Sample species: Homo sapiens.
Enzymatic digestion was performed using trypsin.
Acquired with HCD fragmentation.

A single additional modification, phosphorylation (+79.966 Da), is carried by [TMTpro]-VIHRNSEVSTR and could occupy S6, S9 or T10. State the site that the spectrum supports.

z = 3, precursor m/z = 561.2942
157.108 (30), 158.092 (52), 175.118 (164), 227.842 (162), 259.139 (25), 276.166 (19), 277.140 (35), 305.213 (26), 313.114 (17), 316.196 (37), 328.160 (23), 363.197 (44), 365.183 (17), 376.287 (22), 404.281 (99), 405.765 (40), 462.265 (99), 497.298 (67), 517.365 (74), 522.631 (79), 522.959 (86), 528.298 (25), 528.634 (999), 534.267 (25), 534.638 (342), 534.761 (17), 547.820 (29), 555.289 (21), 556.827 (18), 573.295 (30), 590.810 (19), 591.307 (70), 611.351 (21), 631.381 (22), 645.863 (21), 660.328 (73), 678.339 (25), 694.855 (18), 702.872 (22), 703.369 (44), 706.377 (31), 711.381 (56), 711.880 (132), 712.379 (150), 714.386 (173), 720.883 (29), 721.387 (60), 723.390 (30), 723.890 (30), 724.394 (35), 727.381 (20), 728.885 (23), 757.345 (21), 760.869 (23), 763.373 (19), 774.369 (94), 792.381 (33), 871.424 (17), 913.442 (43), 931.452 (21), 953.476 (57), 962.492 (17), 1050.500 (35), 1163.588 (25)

Placement on S6 fits y(3) at 363.197, y(4) at 462.265 and y(5) at 591.307; placement on S9 does not. The modification must be on S6, not on T10, to fit y(3) at 363.197, y(4) at 462.265 and y(5) at 591.307. Answer: S6 ([TMTpro]-VIHRNS[Phospho]EVSTR).

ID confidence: 99%
Explained peaks:
y(1) +R: 175.12
y(2) +T: 276.17
y(3) +S: 363.20
y(4) +V: 462.27
y(5) +E: 591.31
b(1) +[TMTpro]-V: 404.28
b(2) +I: 517.37
b(4)^2 +HR: 405.77
y(1)-18: 157.11
y(1)-17: 158.09
y(2)-17: 259.14
y(5)-18: 573.30
y(6)-98: 660.33
y(7)-98: 774.37
y(9)-98^2: 534.27
y(10)-98^2: 590.81
b(6)-98^2: 497.30
b(8)-98^2: 611.35
b(9)-18^2: 694.86
a(1): 376.29
p-98^3: 528.63
p-18^3: 555.29
intact tag: 305.21